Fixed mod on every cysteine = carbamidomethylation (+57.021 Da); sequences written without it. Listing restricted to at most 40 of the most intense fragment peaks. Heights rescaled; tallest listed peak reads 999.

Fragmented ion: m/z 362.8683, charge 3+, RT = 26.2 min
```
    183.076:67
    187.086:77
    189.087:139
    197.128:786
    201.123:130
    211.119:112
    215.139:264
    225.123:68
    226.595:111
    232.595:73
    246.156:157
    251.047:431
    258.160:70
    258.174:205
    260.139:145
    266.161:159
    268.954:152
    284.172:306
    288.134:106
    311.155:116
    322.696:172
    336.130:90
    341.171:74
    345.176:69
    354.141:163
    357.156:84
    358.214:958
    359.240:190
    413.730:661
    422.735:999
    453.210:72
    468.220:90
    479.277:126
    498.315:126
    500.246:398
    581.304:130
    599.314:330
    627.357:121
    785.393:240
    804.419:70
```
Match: ELEAERLAR 0.99
Precursor mass error: +0.1 ppm
Share of listed intensity explained: 46%
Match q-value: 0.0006
Protein: NADH-ubiquinone oxidoreductase-like protein (CTHT_0011100, G0S0S8)
Position in protein: 178-186
Organism: Chaetomium thermophilum
Order taken from the database: A8-R9
Peaks accounted for: 422.735 = y(7)++, 358.214 = y(6)++, 413.730 = y(7)-H2O++, 215.139 = a(2), 258.174 = y(4)++, 359.240 = y(3), 322.696 = y(5)++, 246.156 = y(2), 479.277 = y(8)++, 498.315 = y(4)-NH3, 627.357 = y(5)-NH3, 225.123 = b(2)-H2O

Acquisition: The biological source of the sample is Thermochaetoides thermophila. Experimental condition: material: purified mitochondrial complex I. The digesting enzyme was trypsin. MS2 spectra: HCD, acquired on Orbitrap Fusion Lumos.